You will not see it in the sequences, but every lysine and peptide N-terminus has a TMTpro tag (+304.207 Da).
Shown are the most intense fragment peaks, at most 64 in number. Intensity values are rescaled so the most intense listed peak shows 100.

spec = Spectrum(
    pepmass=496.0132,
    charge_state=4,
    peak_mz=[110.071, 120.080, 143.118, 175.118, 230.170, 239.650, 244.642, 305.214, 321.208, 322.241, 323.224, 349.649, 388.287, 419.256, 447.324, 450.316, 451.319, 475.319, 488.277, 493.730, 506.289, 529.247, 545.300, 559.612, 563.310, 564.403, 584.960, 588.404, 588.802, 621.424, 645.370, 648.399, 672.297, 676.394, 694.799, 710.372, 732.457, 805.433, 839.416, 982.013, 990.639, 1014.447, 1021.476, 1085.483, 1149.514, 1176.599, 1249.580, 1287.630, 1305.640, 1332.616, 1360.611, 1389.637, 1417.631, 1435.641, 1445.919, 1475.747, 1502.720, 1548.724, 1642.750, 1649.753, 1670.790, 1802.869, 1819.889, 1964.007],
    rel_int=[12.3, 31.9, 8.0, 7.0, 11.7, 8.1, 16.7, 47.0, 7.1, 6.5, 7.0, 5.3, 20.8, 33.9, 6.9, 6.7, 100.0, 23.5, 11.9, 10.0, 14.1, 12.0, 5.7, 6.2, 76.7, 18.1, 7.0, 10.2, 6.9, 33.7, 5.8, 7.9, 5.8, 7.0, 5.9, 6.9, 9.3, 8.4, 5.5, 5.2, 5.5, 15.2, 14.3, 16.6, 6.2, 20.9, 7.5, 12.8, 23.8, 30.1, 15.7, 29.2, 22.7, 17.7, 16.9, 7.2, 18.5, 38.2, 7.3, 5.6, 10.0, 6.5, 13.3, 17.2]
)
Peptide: no confident match

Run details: The sample was prepared from Mus musculus. The sample: strain: C57BL/6J; genotype: wild type; mixed in run: ages 6, 15, 24 and 30 months. Digestion: trypsin. Instrument = Orbitrap Fusion Lumos.